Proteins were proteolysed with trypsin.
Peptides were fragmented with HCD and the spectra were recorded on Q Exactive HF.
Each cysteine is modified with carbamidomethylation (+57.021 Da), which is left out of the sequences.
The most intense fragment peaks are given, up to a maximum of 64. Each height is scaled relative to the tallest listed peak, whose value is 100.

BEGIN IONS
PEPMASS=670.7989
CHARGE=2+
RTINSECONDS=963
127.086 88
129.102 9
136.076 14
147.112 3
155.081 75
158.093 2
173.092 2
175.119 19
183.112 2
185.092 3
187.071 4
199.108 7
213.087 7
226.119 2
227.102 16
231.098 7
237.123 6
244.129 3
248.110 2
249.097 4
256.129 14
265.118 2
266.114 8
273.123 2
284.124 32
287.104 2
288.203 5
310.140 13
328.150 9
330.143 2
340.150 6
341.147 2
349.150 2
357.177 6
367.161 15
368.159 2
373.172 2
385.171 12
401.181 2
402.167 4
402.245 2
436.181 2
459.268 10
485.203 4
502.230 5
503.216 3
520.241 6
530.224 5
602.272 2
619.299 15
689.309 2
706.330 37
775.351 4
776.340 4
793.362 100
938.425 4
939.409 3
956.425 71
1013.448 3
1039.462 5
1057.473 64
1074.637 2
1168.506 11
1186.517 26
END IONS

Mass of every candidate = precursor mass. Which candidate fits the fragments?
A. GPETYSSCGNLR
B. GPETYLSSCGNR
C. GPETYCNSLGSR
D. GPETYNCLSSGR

Candidate A. The b and y ion matches total 13 for A, 8 for B, 8 for C and 8 for D.

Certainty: very high
Ion assignments:
* 127.09 = a2+
* 136.08 = imm Y
* 155.08 = b2+
* 158.09 = y1-NH3+
* 175.12 = y1+
* 199.11 = int PE-CO
* 213.09 = int ET-H2O
* 227.10 = int PE
* 231.10 = int ET
* 237.12 = int TY-CO
* 256.13 = a3+
* 265.12 = int TY
* 266.11 = b3-H2O+
* 284.12 = b3+
* 288.20 = y2+
* 310.14 = int PET-H2O
* 328.15 = int PET
* 357.18 = a4+
* 367.16 = b4-H2O+
* 385.17 = b4+
* 402.25 = y3+
* 459.27 = y4+
* 530.22 = b5-H2O+
* 602.27 = y5-NH3+
* 619.30 = y5+
* 689.31 = y6-NH3+
* 706.33 = y6+
* 775.35 = y7-H2O+
* 776.34 = y7-NH3+
* 793.36 = y7+
* 956.43 = y8+
* 1039.46 = y9-H2O+
* 1057.47 = y9+
* 1168.51 = y10-H2O+
* 1186.52 = y10+